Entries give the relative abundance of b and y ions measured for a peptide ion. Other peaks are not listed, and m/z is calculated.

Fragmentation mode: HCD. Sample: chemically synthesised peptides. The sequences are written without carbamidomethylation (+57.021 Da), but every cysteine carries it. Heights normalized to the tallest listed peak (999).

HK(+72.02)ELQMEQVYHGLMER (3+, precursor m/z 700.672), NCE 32
175.119 794 y1
290.658 29 b4²⁺
304.162 95 y2
338.182 545 b2
354.687 71 b5²⁺
371.687 356 y6²⁺
420.208 136 b6²⁺
435.202 195 y3
453.219 268 y7²⁺
467.225 240 b3
484.729 133 b7²⁺
502.753 31 y8²⁺
548.286 117 y4
548.758 63 b8²⁺
566.782 5 y9²⁺
580.309 243 b4
605.308 999 y5
696.824 69 y11²⁺
708.367 387 b5
742.366 662 y6
760.853 35 y12²⁺
817.395 72 y13²⁺
839.408 231 b6
881.916 165 y14²⁺
905.430 556 y7
968.451 322 b7
981.974 26 y15²⁺
1004.498 262 y8
1096.509 209 b8
1132.557 135 y9
1195.578 211 b9
1261.599 78 y10
1358.641 54 b10
1392.640 25 y11
1520.698 13 y12

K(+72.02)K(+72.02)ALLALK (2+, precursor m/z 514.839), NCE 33
147.113 999 y1
260.197 525 y2
331.234 558 y3
385.245 185 b6²⁺
401.239 325 b2
414.781 56 y7²⁺
444.318 274 y4
472.277 353 b3
557.402 121 y5
585.361 219 b4
628.439 844 y6
698.445 157 b5
769.482 213 b6
828.555 373 y7

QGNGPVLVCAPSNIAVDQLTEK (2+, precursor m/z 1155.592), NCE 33
147.113 104 y1
186.087 36 b2
276.155 70 y2
300.130 65 b3
357.152 99 b4
377.203 209 y3
490.287 122 y4
553.273 75 b6
618.346 308 y5
666.357 41 b7
733.373 475 y6
765.425 51 b8
832.441 232 y7
903.478 435 y8
1016.562 110 y9
1130.605 57 y10
1217.637 72 y11
1314.690 999 y12
1385.727 393 y13
1545.758 614 y14
1644.826 332 y15
1757.910 209 y16

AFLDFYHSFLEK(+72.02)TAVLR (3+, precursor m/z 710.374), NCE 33
175.119 386 y1
219.113 848 b2
288.203 145 y2
387.271 184 y3
458.309 302 y4
559.356 593 y5
686.883 394 y11²⁺
759.472 525 y6
768.414 171 y12²⁺
841.949 126 y13²⁺
888.515 492 y7
899.462 310 y14²⁺
956.004 207 y15²⁺
1001.599 308 y8
1148.667 517 y9
1235.699 999 y10
1372.758 280 y11

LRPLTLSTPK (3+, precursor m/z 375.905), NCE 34
147.113 256 y1
244.166 999 y2
270.192 271 b2
291.192 35 b5²⁺
345.213 97 y3
367.245 48 b3
432.245 201 y4
480.329 423 b4
545.329 160 y5
581.377 230 b5
646.377 47 y6

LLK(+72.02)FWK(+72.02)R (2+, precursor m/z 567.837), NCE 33
175.119 540 y1
227.175 83 b2
375.235 118 y2
427.292 187 b3
454.753 111 y5²⁺
511.295 30 y6²⁺
561.314 427 y3
708.383 830 y4
908.499 999 y5
1021.583 164 y6

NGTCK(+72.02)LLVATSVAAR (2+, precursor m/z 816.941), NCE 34
172.072 67 b2
175.119 191 y1
246.156 53 y2
273.119 102 b3
317.193 76 y3
416.262 40 y4
503.294 70 y5
604.341 240 y6
675.378 755 y7
774.447 795 y8
887.531 999 y9
1000.615 663 y10
1200.731 304 y11

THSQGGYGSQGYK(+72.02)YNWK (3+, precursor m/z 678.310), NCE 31
147.113 705 y1
239.114 693 b2
284.627 125 b6²⁺
333.192 362 y2
366.159 65 b7²⁺
394.670 158 b8²⁺
438.186 315 b9²⁺
447.235 218 y3
487.243 43 y6²⁺
511.226 169 b5
515.753 118 y7²⁺
568.247 191 b6
610.298 520 y4
612.257 50 b12²⁺
731.311 196 b7
788.332 495 b8
810.414 482 y5
875.364 449 b9
973.478 204 y6
1003.423 25 b10
1030.499 999 y7
1060.444 270 b11

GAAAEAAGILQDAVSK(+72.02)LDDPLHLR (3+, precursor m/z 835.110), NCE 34
129.066 185 b2
175.119 255 y1
200.103 495 b3
271.140 137 b4
288.203 168 y2
400.183 95 b5
425.262 132 y3
471.220 93 b6
538.346 37 y4
542.257 41 b7
599.278 44 b8
635.399 999 y5
750.426 184 y6
865.453 165 y7
896.484 122 y15²⁺
978.537 225 y8
981.536 51 y17²⁺
1178.653 143 y9
1265.685 496 y10
1364.753 195 y11
1435.790 96 y12
1550.817 165 y13
1678.876 48 y14

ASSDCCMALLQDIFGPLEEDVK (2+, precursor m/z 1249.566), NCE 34
147.113 240 y1
159.076 86 b2
246.181 212 y2
361.135 114 b4
361.208 175 y3
490.251 306 y4
521.166 96 b5
619.293 294 y5
812.237 149 b7
829.430 625 y7
883.274 178 b8
886.452 999 y8
996.358 163 b9
1033.520 740 y9
1146.604 283 y10
1261.631 264 y11
1389.690 264 y12
1502.774 398 y13
1615.858 149 y14
1686.895 76 y15
1817.935 89 y16

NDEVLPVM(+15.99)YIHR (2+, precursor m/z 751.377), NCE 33
175.119 393 y1
230.077 605 b2
312.178 98 y2
359.120 999 b3
425.262 56 y3
458.188 353 b4
466.245 167 y7²⁺
522.787 58 y8²⁺
588.325 62 y4
735.361 26 y5
834.429 68 y6
914.429 30 b8
931.482 789 y7
1044.566 272 y8
1143.634 96 y9
1272.677 35 y10

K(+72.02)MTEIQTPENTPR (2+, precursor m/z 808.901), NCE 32
175.119 591 y1
272.172 320 y2
332.164 537 b2
373.219 57 y3
433.212 440 b3
487.262 107 y4
501.252 66 b8²⁺
528.278 8 y9²⁺
562.254 378 b4
616.305 18 y5
675.338 98 b5
713.358 999 y6
803.397 74 b6
814.405 559 y7
904.444 43 b7
942.464 837 y8
1055.548 553 y9
1184.591 333 y10
1285.638 707 y11
1416.679 90 y12